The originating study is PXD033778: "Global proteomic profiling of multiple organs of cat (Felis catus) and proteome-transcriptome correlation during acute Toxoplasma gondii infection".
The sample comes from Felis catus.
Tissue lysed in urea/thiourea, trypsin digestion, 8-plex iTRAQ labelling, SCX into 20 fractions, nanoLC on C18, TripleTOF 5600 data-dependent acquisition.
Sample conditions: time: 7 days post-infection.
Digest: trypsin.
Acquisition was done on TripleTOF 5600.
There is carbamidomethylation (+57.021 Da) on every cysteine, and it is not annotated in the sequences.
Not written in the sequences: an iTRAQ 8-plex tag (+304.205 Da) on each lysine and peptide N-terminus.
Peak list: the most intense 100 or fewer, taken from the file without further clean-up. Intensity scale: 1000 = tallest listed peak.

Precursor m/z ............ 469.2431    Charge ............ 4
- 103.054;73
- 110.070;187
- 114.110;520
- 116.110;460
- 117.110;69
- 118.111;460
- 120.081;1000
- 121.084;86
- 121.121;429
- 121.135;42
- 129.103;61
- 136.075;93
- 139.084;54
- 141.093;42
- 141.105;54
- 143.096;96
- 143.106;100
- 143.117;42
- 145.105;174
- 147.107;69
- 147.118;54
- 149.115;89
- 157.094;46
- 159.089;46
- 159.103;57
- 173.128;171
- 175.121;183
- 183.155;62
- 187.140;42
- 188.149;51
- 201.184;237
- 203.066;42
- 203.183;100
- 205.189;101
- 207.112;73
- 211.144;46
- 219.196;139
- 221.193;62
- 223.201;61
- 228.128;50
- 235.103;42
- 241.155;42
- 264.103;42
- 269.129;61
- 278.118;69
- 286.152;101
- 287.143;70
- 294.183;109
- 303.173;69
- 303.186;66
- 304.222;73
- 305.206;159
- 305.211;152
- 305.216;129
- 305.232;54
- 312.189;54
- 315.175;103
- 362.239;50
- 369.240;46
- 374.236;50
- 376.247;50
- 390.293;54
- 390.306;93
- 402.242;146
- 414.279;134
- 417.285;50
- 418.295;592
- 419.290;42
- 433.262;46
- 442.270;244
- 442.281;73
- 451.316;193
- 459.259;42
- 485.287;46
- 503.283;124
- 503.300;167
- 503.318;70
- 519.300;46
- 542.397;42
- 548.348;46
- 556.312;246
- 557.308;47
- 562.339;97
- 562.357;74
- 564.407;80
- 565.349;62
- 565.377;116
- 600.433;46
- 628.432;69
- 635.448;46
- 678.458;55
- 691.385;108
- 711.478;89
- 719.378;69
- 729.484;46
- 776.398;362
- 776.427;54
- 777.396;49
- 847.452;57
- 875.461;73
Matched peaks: 110.070 [Imm-H] | 114.110 [reporter ion] | 116.110 [reporter ion] | 117.110 [reporter ion] | 118.111 [reporter ion] | 121.121 [reporter ion] | 136.075 [Imm-Y] | 175.121 [y_1] | 286.152 [y_2-NH3] | 303.173 [y_2] | 305.211 [cleaved tag] | 402.242 [y_3] | 414.279 [a_1] | 442.270 [b_1] | 485.287 [y_4-H2O] | 503.300 [y_4] | 556.312 [b_2] | 691.385 [a_3] | 719.378 [b_3] | 776.398 [b_4] | 777.396 [b_4 13C] | 875.461 [b_5]
Suggested sequence: HNYGVFDSFTVQR 0.99
Modifications: only the fixed ones; Formula: C78[13C]7H124N23[15N]O24; Error: +0.4 ppm; Matched intensity: 38%; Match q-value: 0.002; Precursor neutral mass: 1872.943 Da